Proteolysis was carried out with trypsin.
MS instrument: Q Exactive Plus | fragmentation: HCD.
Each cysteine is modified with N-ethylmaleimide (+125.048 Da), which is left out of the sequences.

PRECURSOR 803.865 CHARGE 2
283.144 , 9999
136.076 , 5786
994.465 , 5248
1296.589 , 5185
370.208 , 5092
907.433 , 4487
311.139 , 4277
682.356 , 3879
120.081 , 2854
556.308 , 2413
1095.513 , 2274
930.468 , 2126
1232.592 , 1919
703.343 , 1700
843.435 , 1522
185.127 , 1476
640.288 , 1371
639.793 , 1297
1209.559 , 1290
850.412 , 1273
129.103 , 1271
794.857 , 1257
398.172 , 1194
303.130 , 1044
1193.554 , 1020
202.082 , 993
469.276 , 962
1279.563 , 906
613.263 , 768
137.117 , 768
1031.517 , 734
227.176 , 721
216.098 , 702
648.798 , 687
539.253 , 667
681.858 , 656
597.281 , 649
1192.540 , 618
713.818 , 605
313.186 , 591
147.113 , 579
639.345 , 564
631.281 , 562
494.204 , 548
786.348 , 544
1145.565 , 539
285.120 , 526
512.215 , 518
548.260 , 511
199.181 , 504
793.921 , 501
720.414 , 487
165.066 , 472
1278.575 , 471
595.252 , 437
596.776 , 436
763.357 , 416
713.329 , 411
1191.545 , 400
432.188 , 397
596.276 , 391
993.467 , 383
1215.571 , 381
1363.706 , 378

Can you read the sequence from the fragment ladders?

The 2+ precursor ion, m/z 803.865, has neutral mass 1605.715 Da.

y series, C-terminal end first, starting from the mass of water plus a proton (19.018):
y1 185.127: +166.109 = R(+10.01)
y2 313.186: +128.059 = Q
y3 370.208: +57.022 = G
y4 469.276: +99.068 = V
y5 556.308: +87.032 = S
y6 703.343: +147.035 = M(+15.99)
y7 850.412: +147.069 = F
y8 907.433: +57.021 = G
y9 994.465: +87.032 = S
y10 1095.513: +101.048 = T
y11 1209.559: +114.046 = N
y12 1296.589: +87.030 = S
Last y -> MH+ (whole peptide): 310.13 = a mass that would fit F + Y

b ladder (N-terminus first), start = proton (1.007):
b2 311.139: +310.132 = a mass that would fit F + Y
b3 398.172: +87.033 = S
b4 512.215: +114.043 = N
b5 613.263: +101.048 = T

So far the sequence reads <310.132>SNTSGFM[Oxidation]SVGQR[Label:13C(6)15N(4)], with masses in place of the unread parts.

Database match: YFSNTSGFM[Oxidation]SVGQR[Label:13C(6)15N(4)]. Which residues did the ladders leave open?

310.132: YF, 310.132 by calculation
Total: 1605.712 Da calculated, 1605.715 Da from the precursor.

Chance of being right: 99%
Peak labels: {"185.127": "y1+", "313.186": "y2+", "370.208": "y3+", "469.276": "y4+", "556.308": "y5+", "703.343": "y6+", "850.412": "y7+", "907.433": "y8+", "994.465": "y9+", "1095.513": "y10+", "548.260": "y10++", "1209.559": "y11+", "1296.589": "y12+", "648.798": "y12++", "311.139": "b2+", "398.172": "b3+", "512.215": "b4+", "613.263": "b5+", "639.345": "y6-CH4SO+", "843.435": "y8-CH4SO+", "930.468": "y9-CH4SO+", "1031.517": "y10-CH4SO+", "539.253": "y10-H2O++", "1145.565": "y11-CH4SO+", "1191.545": "y11-H2O+", "1192.540": "y11-NH3+", "596.276": "y11-H2O++", "1232.592": "y12-CH4SO+", "1278.575": "y12-H2O+", "1279.563": "y12-NH3+", "639.793": "y12-H2O++", "640.288": "y12-NH3++", "713.329": "y13-H2O++", "713.818": "y13-NH3++", "494.204": "b4-H2O+", "595.252": "b5-H2O+", "283.144": "a2+", "794.857": "prec-H2O++", "202.082": "int(SN)", "216.098": "int(NT)", "285.120": "int(SNT-H2O)", "303.130": "int(SNT)", "120.081": "immonium F", "136.076": "immonium Y", "596.776": "y11-H2O++ isotope"}